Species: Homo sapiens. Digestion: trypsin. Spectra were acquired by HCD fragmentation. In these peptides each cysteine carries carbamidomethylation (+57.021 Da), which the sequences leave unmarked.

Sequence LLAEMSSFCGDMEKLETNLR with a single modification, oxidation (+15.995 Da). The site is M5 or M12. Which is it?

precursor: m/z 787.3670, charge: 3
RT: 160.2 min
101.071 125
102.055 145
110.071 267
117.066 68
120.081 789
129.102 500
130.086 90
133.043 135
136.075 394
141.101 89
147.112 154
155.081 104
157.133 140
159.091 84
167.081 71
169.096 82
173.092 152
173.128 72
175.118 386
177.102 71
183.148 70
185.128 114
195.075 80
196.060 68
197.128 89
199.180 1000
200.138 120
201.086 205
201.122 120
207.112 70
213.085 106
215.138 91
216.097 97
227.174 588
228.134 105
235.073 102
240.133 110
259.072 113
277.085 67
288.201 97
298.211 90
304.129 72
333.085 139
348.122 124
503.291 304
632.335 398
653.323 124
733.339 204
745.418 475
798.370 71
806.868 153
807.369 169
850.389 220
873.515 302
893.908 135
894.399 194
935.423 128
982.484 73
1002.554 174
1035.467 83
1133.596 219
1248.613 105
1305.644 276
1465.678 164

The fragment evidence, y14^2+ at 850.389, y9 at 1133.596 and y11 at 1305.644, agrees with M5 but not with M12. The site of modification is M5; the peptide is LLAEM[Oxidation]SSFCGDMEKLETNLR.

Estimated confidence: 0.99
Fragment ions: 102.06 -> imm. E | 120.08 -> imm. F | 133.04 -> imm. C(cam) | 157.13 -> int LA-CO | 173.09 -> int AE-CO | 175.12 -> y1 | 185.13 -> int LA | 199.18 -> a2 | 200.14 -> int NL-CO | 201.09 -> int AE | 216.10 -> int TN | 227.17 -> b2 | 228.13 -> int NL | 235.07 -> int M[Oxidation]S | 259.07 -> int EM[Oxidation]-H2O | 277.09 -> int EM[Oxidation] | 288.20 -> y2 | 298.21 -> b3 | 333.09 -> int CGD | 348.12 -> int AEM[Oxidation] | 503.29 -> y4 | 632.34 -> y5 | 653.32 -> y11^2+ | 733.34 -> y12^2+ | 745.42 -> y6 | 806.87 -> y13^2+ | 807.37 -> y13^2+ 13C | 850.39 -> y14^2+ | 873.52 -> y7 | 893.91 -> y15^2+ | 1002.55 -> y8 | 1133.60 -> y9 | 1248.61 -> y10 | 1305.64 -> y11 | 1465.68 -> y12